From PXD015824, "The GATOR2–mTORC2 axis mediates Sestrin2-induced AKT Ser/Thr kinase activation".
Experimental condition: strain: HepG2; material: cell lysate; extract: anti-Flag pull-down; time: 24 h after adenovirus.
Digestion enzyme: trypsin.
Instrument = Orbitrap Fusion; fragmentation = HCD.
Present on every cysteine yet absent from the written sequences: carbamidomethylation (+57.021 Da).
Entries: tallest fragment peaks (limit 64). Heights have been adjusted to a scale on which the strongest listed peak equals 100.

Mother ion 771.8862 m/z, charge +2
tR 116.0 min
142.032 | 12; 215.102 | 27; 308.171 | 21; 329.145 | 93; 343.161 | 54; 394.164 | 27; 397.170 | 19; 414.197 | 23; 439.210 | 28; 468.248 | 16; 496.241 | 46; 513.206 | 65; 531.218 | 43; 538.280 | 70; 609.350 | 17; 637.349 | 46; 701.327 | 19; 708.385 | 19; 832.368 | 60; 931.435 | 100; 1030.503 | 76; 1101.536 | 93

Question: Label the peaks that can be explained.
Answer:
394.164: y3 +PDY
531.218: y4 +H
701.327: y6 +GL
832.368: y7 +M
931.435: y8 +V
1030.503: y9 +V
1101.536: y10 +A
215.102: b2 +VD
329.145: b3 +N
513.206: y4-H2O
496.241: b5-NH3
308.171: int GLH
343.161: int DNL
414.197: int DNLA
439.210: int MGLH

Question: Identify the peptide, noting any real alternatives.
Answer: VDNLAVVMGLHPDY (99%)

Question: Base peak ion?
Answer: Peak m/z 931.435 -> y8: the last 8 residues (VMGLHPDY), charge 1+.

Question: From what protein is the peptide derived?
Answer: Sestrin-2 (SESN2, P58004), residues 76 to 89.